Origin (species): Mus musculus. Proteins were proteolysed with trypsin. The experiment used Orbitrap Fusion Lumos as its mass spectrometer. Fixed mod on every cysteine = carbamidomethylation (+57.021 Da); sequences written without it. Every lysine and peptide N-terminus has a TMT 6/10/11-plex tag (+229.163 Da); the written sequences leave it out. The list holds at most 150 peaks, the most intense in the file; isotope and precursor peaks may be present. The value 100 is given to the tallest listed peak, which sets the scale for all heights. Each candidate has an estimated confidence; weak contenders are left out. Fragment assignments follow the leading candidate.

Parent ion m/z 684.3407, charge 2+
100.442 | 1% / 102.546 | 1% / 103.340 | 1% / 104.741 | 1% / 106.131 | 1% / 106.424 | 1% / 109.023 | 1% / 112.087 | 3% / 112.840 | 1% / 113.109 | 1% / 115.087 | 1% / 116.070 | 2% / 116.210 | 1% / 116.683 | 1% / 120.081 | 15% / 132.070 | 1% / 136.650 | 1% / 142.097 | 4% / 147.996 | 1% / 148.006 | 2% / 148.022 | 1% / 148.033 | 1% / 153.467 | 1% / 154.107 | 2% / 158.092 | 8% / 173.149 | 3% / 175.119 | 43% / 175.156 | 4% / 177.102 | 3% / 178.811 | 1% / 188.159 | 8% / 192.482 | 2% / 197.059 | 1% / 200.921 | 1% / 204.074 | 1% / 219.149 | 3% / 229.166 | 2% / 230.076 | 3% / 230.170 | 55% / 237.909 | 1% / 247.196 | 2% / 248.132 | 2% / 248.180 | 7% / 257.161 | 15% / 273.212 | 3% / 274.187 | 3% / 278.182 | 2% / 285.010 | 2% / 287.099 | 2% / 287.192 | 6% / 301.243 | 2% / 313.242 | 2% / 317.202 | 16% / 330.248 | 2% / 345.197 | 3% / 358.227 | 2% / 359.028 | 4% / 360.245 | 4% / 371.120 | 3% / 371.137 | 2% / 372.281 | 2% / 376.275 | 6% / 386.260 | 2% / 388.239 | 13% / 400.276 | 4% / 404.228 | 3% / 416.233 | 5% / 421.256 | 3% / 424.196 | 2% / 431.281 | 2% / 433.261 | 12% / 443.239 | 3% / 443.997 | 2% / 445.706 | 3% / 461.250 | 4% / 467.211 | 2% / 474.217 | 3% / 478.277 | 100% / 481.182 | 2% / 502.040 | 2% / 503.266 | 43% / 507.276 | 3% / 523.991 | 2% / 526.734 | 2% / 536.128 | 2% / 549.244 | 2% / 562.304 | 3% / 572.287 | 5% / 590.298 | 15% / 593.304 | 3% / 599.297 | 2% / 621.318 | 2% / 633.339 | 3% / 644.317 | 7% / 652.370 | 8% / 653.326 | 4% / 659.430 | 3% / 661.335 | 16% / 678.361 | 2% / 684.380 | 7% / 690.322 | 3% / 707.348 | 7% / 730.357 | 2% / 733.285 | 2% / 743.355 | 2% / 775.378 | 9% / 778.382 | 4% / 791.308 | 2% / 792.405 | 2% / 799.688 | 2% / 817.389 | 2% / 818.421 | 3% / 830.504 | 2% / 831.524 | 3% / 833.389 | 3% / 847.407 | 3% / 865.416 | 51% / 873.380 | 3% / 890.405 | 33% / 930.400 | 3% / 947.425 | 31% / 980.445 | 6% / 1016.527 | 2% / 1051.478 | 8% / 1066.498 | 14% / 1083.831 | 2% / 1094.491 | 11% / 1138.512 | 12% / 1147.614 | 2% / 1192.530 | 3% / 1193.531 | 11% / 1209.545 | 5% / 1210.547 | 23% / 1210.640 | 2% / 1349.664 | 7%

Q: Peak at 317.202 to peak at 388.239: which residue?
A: For a gap of 71.037, the match is alanine (A), with residue mass 71.037.

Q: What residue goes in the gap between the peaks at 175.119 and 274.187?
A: Peak-to-peak difference 99.068; matches valine (V), residue mass 99.068.

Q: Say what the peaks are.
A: [(175.119, "y1"), (274.187, "y2"), (421.256, "y3"), (478.277, "y4"), (593.304, "y5"), (707.348, "y6"), (778.382, "y7"), (865.416, "y8"), (980.445, "y9"), (1051.478, "y10"), (317.202, "b1"), (388.239, "b2"), (503.266, "b3"), (590.298, "b4"), (661.335, "b5"), (775.378, "b6"), (890.405, "b7"), (947.425, "b8"), (1094.491, "b9"), (158.092, "y1-NH3"), (257.161, "y2-NH3"), (404.228, "y3-NH3"), (461.250, "y4-NH3"), (690.322, "y6-NH3"), (847.407, "y8-H2O"), (572.287, "b4-H2O"), (873.380, "b7-NH3"), (930.400, "b8-NH3"), (360.245, "a2"), (562.304, "a4"), (633.339, "a5"), (1066.498, "a9"), (230.076, "internal ND"), (287.099, "internal NDG"), (112.087, "immonium R-NH3"), (120.081, "immonium F"), (230.170, "intact tag")]

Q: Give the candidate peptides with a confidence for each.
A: SADSANDGFVR [0.99]

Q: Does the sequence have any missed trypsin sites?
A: Missed cleavages: none.

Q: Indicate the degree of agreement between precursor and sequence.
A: By calculation the m/z is 684.3413, which means an error of -0.8 ppm.

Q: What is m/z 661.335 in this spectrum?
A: What appears at m/z 661.335 is b5, namely the first 5 residues (SADSA), charge 1+.

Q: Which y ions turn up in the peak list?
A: y1, y2, y3, y4, y5, y6, y7, y8, y9 and y10.